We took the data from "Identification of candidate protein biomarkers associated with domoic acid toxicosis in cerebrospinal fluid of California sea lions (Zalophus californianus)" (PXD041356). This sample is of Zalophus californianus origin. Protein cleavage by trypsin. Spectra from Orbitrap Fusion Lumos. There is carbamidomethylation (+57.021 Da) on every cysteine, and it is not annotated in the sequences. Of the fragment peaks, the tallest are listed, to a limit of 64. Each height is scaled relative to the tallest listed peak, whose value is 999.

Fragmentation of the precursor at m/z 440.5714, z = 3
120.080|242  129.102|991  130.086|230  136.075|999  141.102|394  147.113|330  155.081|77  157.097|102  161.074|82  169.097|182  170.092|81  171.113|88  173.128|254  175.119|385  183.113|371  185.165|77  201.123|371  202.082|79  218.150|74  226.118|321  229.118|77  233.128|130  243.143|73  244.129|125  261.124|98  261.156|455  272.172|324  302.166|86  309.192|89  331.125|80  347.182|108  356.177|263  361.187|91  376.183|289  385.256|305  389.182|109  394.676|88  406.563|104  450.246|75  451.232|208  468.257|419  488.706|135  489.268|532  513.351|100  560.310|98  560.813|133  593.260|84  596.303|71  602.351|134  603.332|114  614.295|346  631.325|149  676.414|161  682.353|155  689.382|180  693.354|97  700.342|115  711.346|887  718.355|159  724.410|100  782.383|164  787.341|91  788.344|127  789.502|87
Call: GGKPGAYSILDNK (prob. 0.99)
Modifications: none
Chemical formula: C58H94N16O19
Precursor mass error: +3.2 ppm
Matched intensity: 47%
Bond coverage: 9 of 12
Protein match: Secretogranin-1 (CHGB, A0A6J2FIW5)
Protein's organism: Zalophus californianus
Order taken from the database: P4-A6
Peak labels: y1 at 147.11, y2 at 261.16, y3 at 376.18, y4 at 489.27, y5 at 602.35, y6 at 689.38, y11++ at 603.33, b3 at 243.14, b6 at 468.26, b7 at 631.33, b8 at 718.36, y1-H2O at 129.10, y1-NH3 at 130.09, y2-NH3 at 244.13, b3-NH3 at 226.12, b6-H2O at 450.25, b6-NH3 at 451.23, b7-NH3 at 614.30, b8-H2O at 700.34, internal PGAY at 389.18, Imm-Y at 136.08
Likely also present: TPSNELYKPLR (3+, m/z 439.91): y1 at 175.12, y3 at 385.26, y4 at 513.35, y5 at 676.41, y6 at 789.50